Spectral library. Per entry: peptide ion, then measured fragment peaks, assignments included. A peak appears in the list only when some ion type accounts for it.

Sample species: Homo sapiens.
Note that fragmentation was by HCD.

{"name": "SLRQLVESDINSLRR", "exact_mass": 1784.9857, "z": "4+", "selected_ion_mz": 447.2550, "mz": [102.055,112.087,173.128,175.119,201.123,229.118,243.145,299.687,314.098,323.193,332.109,357.224,379.735,437.249,457.288,480.765,485.283,514.310,529.297,536.281,545.286,570.372,594.820,598.367,628.352,669.441,697.435], "h": [0.14,0.12,0.26,0.37,0.19,0.06,0.07,0.05,0.06,0.14,0.06,0.23,0.85,0.17,0.10,0.60,0.45,0.11,0.10,0.39,1.00,0.33,0.22,0.66,0.25,0.08,0.10], "annotation": ["immonium E","immonium R-17","a2","y1","b2","internal VE","b4^2","b5^2","internal ESD-18","y5^2","internal ESD","b3","y6^2","y7^2","a4","y8^2","b4","y4-17","y13^3","y9-18^2","y9^2","a5","y10^2","b5","y5-17","a6","b6"]}
Est. probability: 0.99